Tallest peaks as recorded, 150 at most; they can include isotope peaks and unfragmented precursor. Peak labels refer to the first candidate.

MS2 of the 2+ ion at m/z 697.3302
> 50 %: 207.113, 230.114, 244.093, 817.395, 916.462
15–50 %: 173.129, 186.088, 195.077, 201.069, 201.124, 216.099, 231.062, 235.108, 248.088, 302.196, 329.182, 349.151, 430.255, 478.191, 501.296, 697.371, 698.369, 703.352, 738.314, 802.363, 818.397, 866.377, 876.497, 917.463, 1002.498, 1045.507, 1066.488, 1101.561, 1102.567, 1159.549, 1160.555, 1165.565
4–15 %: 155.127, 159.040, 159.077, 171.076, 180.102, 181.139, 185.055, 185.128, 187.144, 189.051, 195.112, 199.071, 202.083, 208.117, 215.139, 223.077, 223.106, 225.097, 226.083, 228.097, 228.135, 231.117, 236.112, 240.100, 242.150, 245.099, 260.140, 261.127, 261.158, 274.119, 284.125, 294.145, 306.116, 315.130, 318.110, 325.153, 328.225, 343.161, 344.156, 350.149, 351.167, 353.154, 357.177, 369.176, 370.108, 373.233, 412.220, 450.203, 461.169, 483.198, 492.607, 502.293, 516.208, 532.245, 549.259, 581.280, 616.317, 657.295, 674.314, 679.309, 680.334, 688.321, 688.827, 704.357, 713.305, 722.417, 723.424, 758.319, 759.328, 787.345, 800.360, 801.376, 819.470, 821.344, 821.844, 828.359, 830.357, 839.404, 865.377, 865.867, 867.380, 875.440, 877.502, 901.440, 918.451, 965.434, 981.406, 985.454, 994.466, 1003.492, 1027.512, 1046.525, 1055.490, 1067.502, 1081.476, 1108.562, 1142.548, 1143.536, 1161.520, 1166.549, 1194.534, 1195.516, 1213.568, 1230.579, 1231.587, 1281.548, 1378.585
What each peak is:
155.13 → y1 +K(+8.01)
302.20 → y2 +F
373.23 → y3 +A
430.26 → y4 +G
501.30 → y5 +A
616.32 → y6 +D
703.35 → y7 +S
817.40 → y8 +N
916.46 → y9 +V
1045.51 → y10 +E
1159.55 → y11 +N
1230.58 → y12 +A
235.11 → b2 +YA
349.15 → b3 +N
478.19 → b4 +E
800.36 → y8-NH3
1213.57 → y12-NH3
461.17 → b4-NH3
207.11 → a2
688.32 → p-H2O²⁺
244.09 → DAG internal
315.13 → ANE internal
325.15 → NEV-H2O internal
343.16 → NEV internal
208.12 → a2 isotope
236.11 → b2 isotope
688.83 → p-H2O²⁺ isotope
704.36 → y7 isotope
818.40 → y8 isotope
917.46 → y9 isotope
1160.56 → y11 isotope
1231.59 → y12 isotope
Best match: YANEVNSDAGAFK(+8.01) - 0.99
Modified residues: a heavy SILAC label on K13 | Elemental formula: C54[13C]6H88N14[15N]2O22 | Monoisotopic mass: 1392.6401 Da | Matched intensity: 39% | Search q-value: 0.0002

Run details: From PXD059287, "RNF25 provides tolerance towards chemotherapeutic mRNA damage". Source species: Homo sapiens. Sample details: strain: HAP1; material: cells; dose: 5 µM; time: 4 hours; extract: diGly (ubiquitin remnant) peptide enrichment. Protein digestion was performed with trypsin. Spectra were acquired by HCD fragmentation; the instrument was Q Exactive Plus.